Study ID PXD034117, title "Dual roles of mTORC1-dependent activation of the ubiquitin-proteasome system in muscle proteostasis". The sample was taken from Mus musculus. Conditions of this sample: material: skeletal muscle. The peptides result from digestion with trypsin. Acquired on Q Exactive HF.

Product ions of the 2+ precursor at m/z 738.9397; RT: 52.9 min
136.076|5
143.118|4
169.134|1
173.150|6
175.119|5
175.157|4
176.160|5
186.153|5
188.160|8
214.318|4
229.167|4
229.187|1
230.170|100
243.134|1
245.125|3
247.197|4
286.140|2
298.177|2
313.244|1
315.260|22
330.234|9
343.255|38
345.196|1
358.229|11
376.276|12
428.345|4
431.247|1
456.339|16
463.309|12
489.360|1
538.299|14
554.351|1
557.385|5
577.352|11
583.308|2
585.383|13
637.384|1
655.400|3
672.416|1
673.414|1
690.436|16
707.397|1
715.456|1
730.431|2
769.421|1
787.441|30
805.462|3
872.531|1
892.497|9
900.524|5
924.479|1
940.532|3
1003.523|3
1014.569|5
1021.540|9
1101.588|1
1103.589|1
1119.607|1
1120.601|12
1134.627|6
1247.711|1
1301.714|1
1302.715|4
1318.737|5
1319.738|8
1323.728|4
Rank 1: (+229.16)-LIESDLNSK(+229.16) (confidence 0.99)
Modified residues: a TMT 6/10/11-plex tag on the N-terminus and a TMT 6/10/11-plex tag on K9
Theoretical neutral mass: 1475.8601 Da
Bond coverage: 8 of 8
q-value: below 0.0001
Source protein: Protein phosphatase 1 regulatory subunit 12B (Ppp1r12b, Q8BG95)
Position in protein: 318-326
Protein's organism: Mus musculus
Precursor neutral mass: 1475.865 Da
Stretches of unproven order: none
Fragment matches:
intact tag: 230.170
b1: 343.255
b5: 787.441
a1: 315.260
b2: 456.339
y4: 690.436
b3: 585.383
y2: 463.309
y1: 376.276
y3: 577.352
y7: 1021.540
y6: 892.497
y8: 1134.627
a3: 557.385
b6: 900.524
b7: 1014.569
a2: 428.345
y5: 805.462
y7-H2O: 1003.523
precursor-NH3++: 730.431
y4-NH3: 673.414
b4: 672.416
a6: 872.531
internal IE: 243.134
Probable second peptide in the scan: (+229.16)-QPVTVADYISR/2 at m/z 739.42, with y1 175.119, y4 538.299, b3 554.351, b4 655.400, y8 924.479, b7 940.532, b8 1103.589, y10 1120.601